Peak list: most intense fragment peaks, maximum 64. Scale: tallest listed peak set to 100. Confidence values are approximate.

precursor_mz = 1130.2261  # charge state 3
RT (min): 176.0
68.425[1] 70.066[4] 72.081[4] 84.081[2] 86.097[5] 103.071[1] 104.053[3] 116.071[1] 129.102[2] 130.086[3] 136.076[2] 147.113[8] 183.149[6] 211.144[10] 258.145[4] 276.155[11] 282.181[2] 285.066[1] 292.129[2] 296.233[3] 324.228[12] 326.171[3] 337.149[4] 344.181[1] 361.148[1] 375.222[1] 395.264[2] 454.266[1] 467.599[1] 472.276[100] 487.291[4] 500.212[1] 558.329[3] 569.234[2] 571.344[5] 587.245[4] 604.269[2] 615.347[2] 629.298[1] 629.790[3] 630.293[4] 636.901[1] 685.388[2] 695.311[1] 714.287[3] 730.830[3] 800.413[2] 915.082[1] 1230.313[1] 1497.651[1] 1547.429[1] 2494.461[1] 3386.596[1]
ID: QPQYSPMPTEVMAPLIYAGVNGMLDNVPVEK
Certainty: 90%
Not ruled out: n/a
PTMs: none
Calculated mass: 3387.6553 Da
Explained intensity: 86%
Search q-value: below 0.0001
From protein: ATP synthase subunit alpha (CNAG_05750, J9VP88)
Position in protein: 461-491
Assigned peaks: 147.113 is y1 +K, 276.155 is y2 +E, 375.222 is y3 +V, 472.276 is y4 +P, 571.344 is y5 +V, 685.388 is y6 +N, 800.413 is y7 +D, 604.269 is b5, 129.102 is y1-H2O, 130.086 is y1-NH3, 258.145 is y2-H2O, 454.266 is y4-H2O, 337.149 is b3-NH3, 500.212 is b4-NH3, 587.245 is b5-NH3, 183.149 is int. PL-CO, 211.144 is int. PL, 282.181 is int. APL, 292.129 is int. QY, 324.228 is int. PLI, 326.171 is int. PVE, 395.264 is int. APLI, 487.291 is int. PLIY, 558.329 is int. PLIYA, 615.347 is int. PLIYAG, 629.298 is int. PTEVMA, 70.066 is imm(P), 72.081 is imm(V), 84.081 is imm(K-NH3), 86.097 is imm(L/I), 104.053 is imm(M), 136.076 is imm(Y)

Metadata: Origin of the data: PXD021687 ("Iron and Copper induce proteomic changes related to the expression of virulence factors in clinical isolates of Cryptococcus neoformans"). Source organism: Cryptococcus neoformans VNI. The sample: strain: clinical isolate 2807 (VNI); material: cytoplasmic protein extract of yeast cells; medium: minimal medium. Peptides were produced with trypsin as the protease. Source instrument: Q Exactive HF.